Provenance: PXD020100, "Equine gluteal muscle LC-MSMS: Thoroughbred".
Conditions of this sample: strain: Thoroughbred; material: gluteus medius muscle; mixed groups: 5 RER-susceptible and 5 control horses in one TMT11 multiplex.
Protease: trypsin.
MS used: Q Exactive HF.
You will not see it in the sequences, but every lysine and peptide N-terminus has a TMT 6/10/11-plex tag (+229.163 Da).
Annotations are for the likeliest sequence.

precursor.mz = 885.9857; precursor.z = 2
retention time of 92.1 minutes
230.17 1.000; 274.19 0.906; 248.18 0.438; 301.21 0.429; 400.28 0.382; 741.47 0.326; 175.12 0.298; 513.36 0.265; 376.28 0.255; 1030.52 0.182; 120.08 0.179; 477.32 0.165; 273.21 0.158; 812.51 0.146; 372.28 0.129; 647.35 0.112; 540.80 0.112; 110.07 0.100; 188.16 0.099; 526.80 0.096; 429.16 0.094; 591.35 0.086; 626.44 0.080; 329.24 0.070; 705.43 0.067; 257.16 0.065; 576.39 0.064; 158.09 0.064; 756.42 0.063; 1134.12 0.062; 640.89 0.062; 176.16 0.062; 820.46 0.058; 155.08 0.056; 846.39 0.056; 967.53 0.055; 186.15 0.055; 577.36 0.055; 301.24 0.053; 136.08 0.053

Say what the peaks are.
175.12 y1 | 274.19 y2 | 846.39 y8 | 1030.52 y10 | 301.21 b1 | 400.28 b2 | 513.36 b3 | 626.44 b4 | 741.47 b5 | 812.51 b6 | 158.09 y1-NH3 | 257.16 y2-NH3 | 273.21 a1 | 372.28 a2 | 429.16 int. PSED | 230.17 tag ion

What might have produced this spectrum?
AVLLDALGSPSEDVR
Confidence: confident

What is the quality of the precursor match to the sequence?
Calc. m/z 885.9936, error -8.9 ppm.